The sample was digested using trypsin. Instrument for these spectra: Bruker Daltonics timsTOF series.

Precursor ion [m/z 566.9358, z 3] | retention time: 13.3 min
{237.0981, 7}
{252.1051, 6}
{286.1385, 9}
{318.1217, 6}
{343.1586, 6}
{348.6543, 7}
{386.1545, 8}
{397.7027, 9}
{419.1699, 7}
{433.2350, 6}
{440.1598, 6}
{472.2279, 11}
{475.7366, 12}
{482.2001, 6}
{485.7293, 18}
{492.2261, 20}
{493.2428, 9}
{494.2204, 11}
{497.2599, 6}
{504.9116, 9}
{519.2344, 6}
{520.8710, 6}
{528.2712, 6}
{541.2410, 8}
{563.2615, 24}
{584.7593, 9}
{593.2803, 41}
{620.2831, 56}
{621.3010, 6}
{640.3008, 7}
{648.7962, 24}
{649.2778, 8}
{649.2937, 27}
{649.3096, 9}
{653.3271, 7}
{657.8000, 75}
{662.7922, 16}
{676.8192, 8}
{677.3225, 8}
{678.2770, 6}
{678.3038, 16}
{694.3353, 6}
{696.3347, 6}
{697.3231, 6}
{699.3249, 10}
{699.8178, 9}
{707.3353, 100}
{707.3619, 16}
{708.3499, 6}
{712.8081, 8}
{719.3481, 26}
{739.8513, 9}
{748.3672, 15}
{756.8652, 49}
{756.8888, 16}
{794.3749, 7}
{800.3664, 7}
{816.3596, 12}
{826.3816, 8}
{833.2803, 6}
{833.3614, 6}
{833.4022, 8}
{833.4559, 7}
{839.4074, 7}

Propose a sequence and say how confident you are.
{"GEVVENTHNVGAGGC(+57.02)AK": "confident, 99%"}

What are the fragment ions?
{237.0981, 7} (unassigned)
{252.1051, 6} (unassigned)
{286.1385, 9} (b(3))
{318.1217, 6} (unassigned)
{343.1586, 6} (unassigned)
{348.6543, 7} (unassigned)
{386.1545, 8} (unassigned)
{397.7027, 9} (unassigned)
{419.1699, 7} (unassigned)
{433.2350, 6} (unassigned)
{440.1598, 6} (unassigned)
{472.2279, 11} (unassigned)
{475.7366, 12} (unassigned)
{482.2001, 6} (int. ENTH)
{485.7293, 18} (y(10)^2)
{492.2261, 20} (y(5))
{493.2428, 9} (unassigned)
{494.2204, 11} (unassigned)
{497.2599, 6} (unassigned)
{504.9116, 9} (y(15)^3)
{519.2344, 6} (unassigned)
{520.8710, 6} (unassigned)
{528.2712, 6} (unassigned)
{541.2410, 8} (unassigned)
{563.2615, 24} (y(6))
{584.7593, 9} (y(12)-NH3^2)
{593.2803, 41} (y(12)^2)
{620.2831, 56} (y(7))
{621.3010, 6} (unassigned)
{640.3008, 7} (unassigned)
{648.7962, 24} (y(13)-H2O^2)
{649.2778, 8} (y(13)-NH3^2)
{649.2937, 27} (y(13)-H2O^2 13C)
{649.3096, 9} (unassigned)
{653.3271, 7} (unassigned)
{657.8000, 75} (y(13)^2)
{662.7922, 16} (unassigned)
{676.8192, 8} (unassigned)
{677.3225, 8} (unassigned)
{678.2770, 6} (unassigned)
{678.3038, 16} (unassigned)
{694.3353, 6} (unassigned)
{696.3347, 6} (unassigned)
{697.3231, 6} (unassigned)
{699.3249, 10} (unassigned)
{699.8178, 9} (unassigned)
{707.3353, 100} (y(14)^2)
{707.3619, 16} (unassigned)
{708.3499, 6} (unassigned)
{712.8081, 8} (unassigned)
{719.3481, 26} (y(8))
{739.8513, 9} (unassigned)
{748.3672, 15} (unassigned)
{756.8652, 49} (y(15)^2)
{756.8888, 16} (unassigned)
{794.3749, 7} (unassigned)
{800.3664, 7} (unassigned)
{816.3596, 12} (y(9)-NH3)
{826.3816, 8} (unassigned)
{833.2803, 6} (unassigned)
{833.3614, 6} (unassigned)
{833.4022, 8} (y(9))
{833.4559, 7} (unassigned)
{839.4074, 7} (unassigned)